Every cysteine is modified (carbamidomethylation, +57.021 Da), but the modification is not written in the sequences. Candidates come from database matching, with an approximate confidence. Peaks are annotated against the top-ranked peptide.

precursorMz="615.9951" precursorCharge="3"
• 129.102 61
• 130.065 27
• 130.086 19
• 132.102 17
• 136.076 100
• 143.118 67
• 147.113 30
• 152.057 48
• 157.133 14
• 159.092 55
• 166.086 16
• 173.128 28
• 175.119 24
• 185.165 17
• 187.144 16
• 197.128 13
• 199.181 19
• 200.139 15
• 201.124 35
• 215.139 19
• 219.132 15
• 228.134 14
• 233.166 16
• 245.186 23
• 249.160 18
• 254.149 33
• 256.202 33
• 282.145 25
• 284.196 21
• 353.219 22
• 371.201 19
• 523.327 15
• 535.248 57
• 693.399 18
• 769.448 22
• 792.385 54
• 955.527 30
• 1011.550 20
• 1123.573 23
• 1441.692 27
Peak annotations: {"159.092": "imm. W", "175.119": "y1", "523.327": "b5-H2O", "535.248": "y5", "769.448": "b7", "792.385": "y8", "955.527": "b8"}
Peptide call: KIDALLDWVASVGSSER - strong, 90%
Mods: none
Formula: C81H132N22O27
Monoisotopic mass: 1844.9632 Da
Precursor error: +0.1 ppm
Matched intensity: 22%
Protein: Actin cross-linking family 7 (Macf1, B1ARU4)
Species: Mus musculus
Order not fixed by the main ion series: K1-D7, A10-V12, G13-E16

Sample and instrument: The sample originates from Mus musculus. The study asks how deficiency of insulin-degrading enzyme (IDE) affects protein homeostasis and the unfolded protein response in pancreatic beta cells. Islets from three IDE knockout and three wild-type non-obese diabetic (NOD) mice were compared by label-free proteomics, each sample injected three times. The sample: strain: NOD; material: pancreatic islets. The digest was prepared with trypsin. Instrument: timsTOF. These are deconvoluted peaks, so an ion of higher charge, the precursor included, can appear at its 1+ m/z.